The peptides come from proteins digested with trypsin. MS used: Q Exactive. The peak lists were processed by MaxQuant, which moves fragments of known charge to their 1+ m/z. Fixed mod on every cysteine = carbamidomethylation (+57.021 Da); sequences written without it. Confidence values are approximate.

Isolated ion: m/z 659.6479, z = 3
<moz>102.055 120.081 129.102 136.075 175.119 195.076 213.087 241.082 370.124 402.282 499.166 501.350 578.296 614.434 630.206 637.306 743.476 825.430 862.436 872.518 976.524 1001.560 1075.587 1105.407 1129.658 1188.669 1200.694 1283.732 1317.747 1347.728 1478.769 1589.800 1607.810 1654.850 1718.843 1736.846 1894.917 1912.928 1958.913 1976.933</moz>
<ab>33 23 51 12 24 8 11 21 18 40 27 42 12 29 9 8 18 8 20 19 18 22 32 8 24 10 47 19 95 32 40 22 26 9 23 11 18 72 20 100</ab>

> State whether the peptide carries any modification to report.
Yes, cyclisation to pyroglutamate on the N-terminus and oxidation on M6.

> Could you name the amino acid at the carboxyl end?
Arginine [R].

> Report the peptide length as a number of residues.
It contains 16 residues.

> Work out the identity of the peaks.
175.119  y1
402.282  y3
501.350  y4
614.434  y5
743.476  y6
872.518  y7
1001.560  y8
1129.658  y9
1200.694  y10
1347.728  y11
1478.769  y12
1607.810  y13
1736.846  y14
241.082  b2
370.124  b3
499.166  b4
630.206  b5
1105.407  b9
1283.732  y11-64
1589.800  y13-18
1718.843  y14-18
213.087  a2
1976.933  precursor
102.055  E immonium

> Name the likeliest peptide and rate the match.
(pyro)-QEEEMM(ox)AKEEELVKVR (almost certain, 98%)